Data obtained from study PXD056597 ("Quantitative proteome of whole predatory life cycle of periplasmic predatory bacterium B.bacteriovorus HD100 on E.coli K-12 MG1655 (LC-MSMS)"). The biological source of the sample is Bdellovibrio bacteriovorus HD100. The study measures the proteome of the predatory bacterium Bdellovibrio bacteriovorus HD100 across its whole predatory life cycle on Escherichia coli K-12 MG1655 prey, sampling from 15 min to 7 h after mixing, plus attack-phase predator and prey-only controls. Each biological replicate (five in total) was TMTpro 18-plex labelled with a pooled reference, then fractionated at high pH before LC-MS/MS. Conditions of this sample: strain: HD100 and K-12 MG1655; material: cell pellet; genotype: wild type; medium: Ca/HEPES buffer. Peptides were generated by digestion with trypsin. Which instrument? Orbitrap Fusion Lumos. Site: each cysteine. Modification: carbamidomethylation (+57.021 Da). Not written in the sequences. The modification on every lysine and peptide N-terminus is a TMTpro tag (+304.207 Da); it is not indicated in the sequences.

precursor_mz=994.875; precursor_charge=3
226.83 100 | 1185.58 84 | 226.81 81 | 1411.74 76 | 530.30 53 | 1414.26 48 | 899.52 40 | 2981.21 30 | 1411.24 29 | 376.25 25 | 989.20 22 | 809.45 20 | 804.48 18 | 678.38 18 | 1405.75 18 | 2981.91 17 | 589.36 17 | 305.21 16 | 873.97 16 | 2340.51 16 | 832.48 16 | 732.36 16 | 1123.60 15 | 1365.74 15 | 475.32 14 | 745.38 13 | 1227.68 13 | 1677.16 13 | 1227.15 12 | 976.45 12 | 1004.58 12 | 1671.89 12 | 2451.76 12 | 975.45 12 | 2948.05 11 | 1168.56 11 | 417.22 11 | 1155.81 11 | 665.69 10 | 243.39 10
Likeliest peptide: AVNSGVSGFLEKPINESDLQNR
How sure: secure, 99%
Chemical formula: C117[13C]14H214N32[15N]4O42; Calculated monoisotopic mass: 2981.6067 Da; Explained intensity: 46%; Cleavages seen: 12 of 21; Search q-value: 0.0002; Source protein: Two component response regulator (Bd0429, Q6MQN2); Taxon: Bdellovibrio bacteriovorus; Order not fixed by the main ion series: S4-V6, S7-F9, P13-I14, N15-E16, S17-D18, Q20-R22
Assigned peaks: [(417.22, "y3"), (530.30, "y4"), (732.36, "y6"), (975.45, "y8"), (1185.58, "y10"), (809.45, "y11 2+"), (873.97, "y12 2+"), (376.25, "b1"), (475.32, "b2"), (589.36, "b3"), (832.48, "b6"), (1123.60, "b9"), (1365.74, "b11"), (899.52, "b12 2+"), (1004.58, "b14 2+"), (1227.15, "b18 2+"), (1168.56, "y10-NH3"), (804.48, "a6"), (989.20, "prec-NH3 3+"), (305.21, "cleaved tag"), (976.45, "y8 13C")]